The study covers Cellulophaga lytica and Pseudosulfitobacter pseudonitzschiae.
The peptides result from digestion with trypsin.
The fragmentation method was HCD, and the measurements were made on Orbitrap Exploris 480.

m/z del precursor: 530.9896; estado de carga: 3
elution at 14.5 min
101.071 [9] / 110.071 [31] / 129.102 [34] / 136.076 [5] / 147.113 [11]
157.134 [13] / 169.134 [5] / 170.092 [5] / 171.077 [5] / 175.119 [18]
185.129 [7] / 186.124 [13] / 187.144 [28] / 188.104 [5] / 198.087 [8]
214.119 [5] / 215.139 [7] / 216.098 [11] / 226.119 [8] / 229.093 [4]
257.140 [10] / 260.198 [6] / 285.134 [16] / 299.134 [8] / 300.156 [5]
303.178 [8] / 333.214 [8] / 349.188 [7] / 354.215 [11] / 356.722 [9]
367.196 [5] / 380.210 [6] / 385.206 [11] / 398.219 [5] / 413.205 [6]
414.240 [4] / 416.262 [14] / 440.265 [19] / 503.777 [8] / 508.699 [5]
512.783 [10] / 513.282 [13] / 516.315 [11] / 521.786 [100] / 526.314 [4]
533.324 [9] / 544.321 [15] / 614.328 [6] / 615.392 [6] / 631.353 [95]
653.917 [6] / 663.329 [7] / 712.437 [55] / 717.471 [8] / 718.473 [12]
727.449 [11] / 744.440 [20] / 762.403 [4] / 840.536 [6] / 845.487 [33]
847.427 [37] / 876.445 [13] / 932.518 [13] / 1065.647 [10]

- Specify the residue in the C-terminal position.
  R, arginine.

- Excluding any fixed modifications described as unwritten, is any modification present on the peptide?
  The answer is no.

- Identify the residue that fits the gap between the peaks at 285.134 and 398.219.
  Subtraction gives 113.085, which matches the residue mass of leucine or isoleucine (L/I) (113.084).

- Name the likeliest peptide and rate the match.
  HFLKPQKPVVIER
Estimated confidence: firm, 99%

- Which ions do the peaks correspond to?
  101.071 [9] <Imm-Q> / 110.071 [31] <Imm-H> / 129.102 [34] <none> / 136.076 [5] <none> / 147.113 [11] <none>
157.134 [13] <none> / 169.134 [5] <none> / 170.092 [5] <none> / 171.077 [5] <none> / 175.119 [18] <y1>
185.129 [7] <none> / 186.124 [13] <none> / 187.144 [28] <none> / 188.104 [5] <none> / 198.087 [8] <none>
214.119 [5] <none> / 215.139 [7] <none> / 216.098 [11] <none> / 226.119 [8] <none> / 229.093 [4] <none>
257.140 [10] <a2> / 260.198 [6] <none> / 285.134 [16] <b2> / 299.134 [8] <none> / 300.156 [5] <none>
303.178 [8] <b5-H2O^2+> / 333.214 [8] <none> / 349.188 [7] <none> / 354.215 [11] <int(KPQ)> / 356.722 [9] <y6^2+>
367.196 [5] <none> / 380.210 [6] <b3-H2O> / 385.206 [11] <none> / 398.219 [5] <b3> / 413.205 [6] <none>
414.240 [4] <none> / 416.262 [14] <none> / 440.265 [19] <b7^2+> / 503.777 [8] <none> / 508.699 [5] <none>
512.783 [10] <none> / 513.282 [13] <none> / 516.315 [11] <y4> / 521.786 [100] <none> / 526.314 [4] <b4>
533.324 [9] <y9^2+> / 544.321 [15] <none> / 614.328 [6] <none> / 615.392 [6] <none> / 631.353 [95] <none>
653.917 [6] <y11^2+> / 663.329 [7] <none> / 712.437 [55] <y6> / 717.471 [8] <none> / 718.473 [12] <none>
727.449 [11] <y12^2+> / 744.440 [20] <none> / 762.403 [4] <none> / 840.536 [6] <y7> / 845.487 [33] <none>
847.427 [37] <none> / 876.445 [13] <none> / 932.518 [13] <none> / 1065.647 [10] <y9>
Probably co-isolated: QSTISQLQR, charge 2, m/z 530.79; its peaks: b2 216.098; y3 416.262; y4 544.321; y5 631.353; y6 744.440; y7 845.487; y8 932.518